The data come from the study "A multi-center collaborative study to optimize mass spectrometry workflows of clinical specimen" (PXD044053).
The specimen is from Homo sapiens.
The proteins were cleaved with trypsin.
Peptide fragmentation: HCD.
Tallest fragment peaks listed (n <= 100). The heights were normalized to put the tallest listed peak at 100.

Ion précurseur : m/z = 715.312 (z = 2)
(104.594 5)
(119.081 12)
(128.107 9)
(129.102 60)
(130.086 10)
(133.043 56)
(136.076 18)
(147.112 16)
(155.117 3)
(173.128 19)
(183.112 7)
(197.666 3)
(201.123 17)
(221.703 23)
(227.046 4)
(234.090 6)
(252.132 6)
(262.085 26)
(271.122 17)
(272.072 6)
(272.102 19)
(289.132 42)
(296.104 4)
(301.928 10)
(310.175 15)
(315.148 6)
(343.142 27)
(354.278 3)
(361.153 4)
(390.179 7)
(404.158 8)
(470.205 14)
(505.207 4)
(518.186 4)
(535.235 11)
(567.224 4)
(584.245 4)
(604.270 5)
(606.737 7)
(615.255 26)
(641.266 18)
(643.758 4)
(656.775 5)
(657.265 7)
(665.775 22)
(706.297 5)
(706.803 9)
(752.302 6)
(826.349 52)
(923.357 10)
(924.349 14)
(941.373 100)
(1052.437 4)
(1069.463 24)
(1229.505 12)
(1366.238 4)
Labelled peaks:
mz,ion
129.102,y1-H2O
130.086,y1-NH3
133.043,imm(C(cam))
136.076,imm(Y)
147.112,y1
173.128,a2
183.112,b2-H2O
201.123,b2
234.090,int TC(cam)-CO
262.085,int TC(cam)
289.132,int C(cam)K
310.175,y2
343.142,b3-H2O
361.153,b3
390.179,int TC(cam)K
404.158,int C(cam)KN(deam)
470.205,y3
505.207,int TC(cam)KN(deam)
535.235,y9(2+)
567.224,y4-NH3
584.245,y4
604.270,b5
606.737,y10-NH3(2+)
615.255,y10(2+)
641.266,y5
656.775,y11-H2O(2+)
657.265,y11-NH3(2+)
665.775,y11(2+)
706.297,precursor-H2O(2+)
706.803,precursor-NH3(2+)
752.302,y6-NH3
826.349,y7
924.349,y8-NH3
941.373,y8
1052.437,y9-NH3
1069.463,y9
1229.505,y10
Possible identities:
* VTC(cam)KN(deam)GQGNC(cam)YK	99%
Intensity explained: 82%
Bond coverage: 10 of 11
From protein: Ribonuclease pancreatic (RNASE1, P07998)
Organism: Homo sapiens
Order not fixed by the main ion series: G6-Q7